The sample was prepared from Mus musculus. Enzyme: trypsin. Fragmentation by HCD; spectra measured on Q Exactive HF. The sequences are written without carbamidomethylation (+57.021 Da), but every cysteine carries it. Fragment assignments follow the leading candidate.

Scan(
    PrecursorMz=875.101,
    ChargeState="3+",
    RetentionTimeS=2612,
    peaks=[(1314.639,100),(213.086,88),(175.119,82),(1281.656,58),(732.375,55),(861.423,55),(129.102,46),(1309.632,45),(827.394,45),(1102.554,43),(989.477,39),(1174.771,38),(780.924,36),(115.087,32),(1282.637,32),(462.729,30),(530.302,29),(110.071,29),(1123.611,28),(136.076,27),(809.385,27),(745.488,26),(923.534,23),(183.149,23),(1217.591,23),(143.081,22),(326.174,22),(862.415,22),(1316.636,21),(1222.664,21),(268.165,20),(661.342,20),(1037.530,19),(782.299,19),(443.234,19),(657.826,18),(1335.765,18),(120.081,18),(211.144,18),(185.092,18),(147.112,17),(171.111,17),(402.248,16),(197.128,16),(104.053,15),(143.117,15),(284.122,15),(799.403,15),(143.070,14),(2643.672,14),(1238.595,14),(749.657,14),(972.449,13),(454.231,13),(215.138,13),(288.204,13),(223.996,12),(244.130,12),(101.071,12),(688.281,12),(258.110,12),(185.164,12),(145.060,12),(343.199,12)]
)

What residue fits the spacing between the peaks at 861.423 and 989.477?
The observed gap, 128.054, agrees with the residue mass of glutamine (Q), 128.059.

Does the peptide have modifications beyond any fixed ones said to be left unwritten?
Modifications to report: none.

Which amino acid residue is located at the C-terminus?
Arginine (R)

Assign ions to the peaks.
y1 at 175.119, y2 at 288.204, y3 at 402.248, y4 at 530.302, y5 at 661.342, y6 at 732.375, y7 at 861.423, y8 at 989.477, y9 at 1102.554, y10 at 1217.591, y11 at 1314.639, y11++ at 657.826, b2 at 143.081, b5 at 443.234, b9 at 827.394, b10++ at 462.729, b11 at 1037.530, b14 at 1238.595, b15 at 1309.632, y8-NH3 at 972.449, b9-H2O at 809.385, a2 at 115.087, a9 at 799.403, a15 at 1281.656, int LG-CO at 143.117, int SG at 145.060, int LG at 171.111, int PL-CO at 183.149, int SP at 185.092, int PL at 211.144, int PD at 213.086, int QE at 258.110, int PLG at 268.165, int APD at 284.122, int PDLQ at 454.231, Imm-Q at 101.071, Imm-M at 104.053

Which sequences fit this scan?
AASGRPEASPLGSGAPDLQEAMQNLR (confidence 99%)

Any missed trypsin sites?
It has none.

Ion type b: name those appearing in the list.
b2, b5, b9, b10, b11, b14 and b15.

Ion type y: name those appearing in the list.
y1, y2, y3, y4, y5, y6, y7, y8, y9, y10 and y11.

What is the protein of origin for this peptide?
Xin actin-binding repeat-containing protein 1 (Xirp1, O70373), residues 1038 to 1063.